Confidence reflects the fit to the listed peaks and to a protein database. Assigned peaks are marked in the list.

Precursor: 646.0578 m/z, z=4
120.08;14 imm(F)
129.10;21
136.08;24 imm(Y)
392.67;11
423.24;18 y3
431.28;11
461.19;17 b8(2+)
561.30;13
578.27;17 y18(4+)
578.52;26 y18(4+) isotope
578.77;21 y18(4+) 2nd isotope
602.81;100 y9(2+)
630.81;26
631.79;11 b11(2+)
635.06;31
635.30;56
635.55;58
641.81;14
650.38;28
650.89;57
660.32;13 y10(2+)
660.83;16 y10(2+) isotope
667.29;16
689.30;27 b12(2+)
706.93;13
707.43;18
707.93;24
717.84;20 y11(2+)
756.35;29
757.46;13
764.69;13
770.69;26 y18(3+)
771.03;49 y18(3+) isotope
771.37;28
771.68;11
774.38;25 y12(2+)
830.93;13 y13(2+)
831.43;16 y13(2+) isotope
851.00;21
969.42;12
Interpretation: TGIPFTEHLIDDYRLAYDTFR with a calcium ion in place of two protons (+37.947 Da); the site is not settled
Estimated confidence: low

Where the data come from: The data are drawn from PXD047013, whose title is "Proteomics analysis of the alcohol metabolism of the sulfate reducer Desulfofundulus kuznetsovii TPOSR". The sample was prepared from Desulfofundulus sp. TPOSR. Recorded for this sample: strain: TPOSR (DSM 110707); genome: GCF_011393055.1; material: cells; treatment: lactate (20 mM) as electron donor; time: mid-exponential phase. Proteolytic enzyme: trypsin. How were the spectra acquired? On Orbitrap Exploris 480, using HCD.